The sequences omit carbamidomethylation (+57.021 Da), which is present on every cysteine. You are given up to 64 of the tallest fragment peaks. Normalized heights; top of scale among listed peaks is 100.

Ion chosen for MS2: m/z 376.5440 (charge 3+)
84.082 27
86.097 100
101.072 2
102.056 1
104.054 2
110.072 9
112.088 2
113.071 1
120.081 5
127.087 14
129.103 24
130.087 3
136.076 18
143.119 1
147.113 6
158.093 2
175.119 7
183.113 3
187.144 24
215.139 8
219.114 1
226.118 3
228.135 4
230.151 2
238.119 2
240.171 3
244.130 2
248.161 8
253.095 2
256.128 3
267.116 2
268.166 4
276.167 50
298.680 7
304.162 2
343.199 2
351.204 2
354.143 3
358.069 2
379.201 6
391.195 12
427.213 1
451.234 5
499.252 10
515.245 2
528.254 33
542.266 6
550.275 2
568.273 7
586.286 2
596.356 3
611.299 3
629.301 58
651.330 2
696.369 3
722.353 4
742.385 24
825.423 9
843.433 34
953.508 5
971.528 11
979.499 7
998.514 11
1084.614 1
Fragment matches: 175.12 is y1 +R, 276.17 is y2 +T, 391.20 is y3 +D, 528.25 is y4 +H, 629.30 is y5 +T, 742.39 is y6 +L, 843.43 is y7 +T, 953.51 is b8, 158.09 is y1-NH3, 825.42 is y7-H2O, 268.17 is b2-NH3, 187.14 is internal TL-CO, 215.14 is internal TL, 253.10 is internal HD, 354.14 is internal THD, 86.10 is immonium L/I, 110.07 is immonium H, 112.09 is immonium R-NH3
Best hit: IK(+43.01)TLTHDTR (confidence 60%); else (+43.01)-IKTLTHDTR (confidence 25%)
The site of the modification is ambiguous.
Protein match: Glucosamine-6-phosphate deaminase (nagB, A0A7H8UJ96) | Measured neutral mass: 1126.610 Da

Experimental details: The biological source of the sample is Enterobacter cloacae. Experimental condition: strain: ATCC 23355; material: cell lysate; extract: streptavidin enrichment of click-labelled proteins. Cleaved with trypsin. Data acquired on Q Exactive Plus. Fragment m/z values are singly charged equivalents where a charge could be assigned, and as recorded otherwise.